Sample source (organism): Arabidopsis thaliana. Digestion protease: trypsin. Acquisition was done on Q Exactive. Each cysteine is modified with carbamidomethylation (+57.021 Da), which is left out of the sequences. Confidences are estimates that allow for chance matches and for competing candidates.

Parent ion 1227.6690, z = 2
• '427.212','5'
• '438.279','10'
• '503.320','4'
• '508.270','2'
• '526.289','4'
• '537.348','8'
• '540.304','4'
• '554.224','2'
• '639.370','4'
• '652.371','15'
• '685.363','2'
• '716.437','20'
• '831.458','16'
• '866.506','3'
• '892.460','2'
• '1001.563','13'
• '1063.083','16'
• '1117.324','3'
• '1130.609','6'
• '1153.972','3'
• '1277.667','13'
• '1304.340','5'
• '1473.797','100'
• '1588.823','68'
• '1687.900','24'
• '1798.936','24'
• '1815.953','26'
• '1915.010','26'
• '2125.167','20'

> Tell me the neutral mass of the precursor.
2453.323 Da. Working: subtract the proton mass 1.00728 from the m/z, then multiply by 2.

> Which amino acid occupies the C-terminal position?
K, lysine.

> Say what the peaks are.
503.320 y_5, 540.304 b_5, 639.370 b_6, 652.371 internal PIVQVD, 716.437 y_8, 831.458 y_9, 866.506 b_8, 1001.563 y_11, 1063.083 y_21²⁺, 1130.609 y_12, 1277.667 y_13, 1473.797 y_15, 1588.823 y_16, 1687.900 y_17, 1798.936 y_18-NH3, 1815.953 y_18, 1915.010 y_19, 2125.167 y_21

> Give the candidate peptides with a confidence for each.
1. SEIPIVQVDPVFEGLDGGVGSLVK (99%)

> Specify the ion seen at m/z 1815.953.
The peak at m/z 1815.953 is assigned to y_18, which represents the last 18 residues (QVDPVFEGLDGGVGSLVK), charge 1+.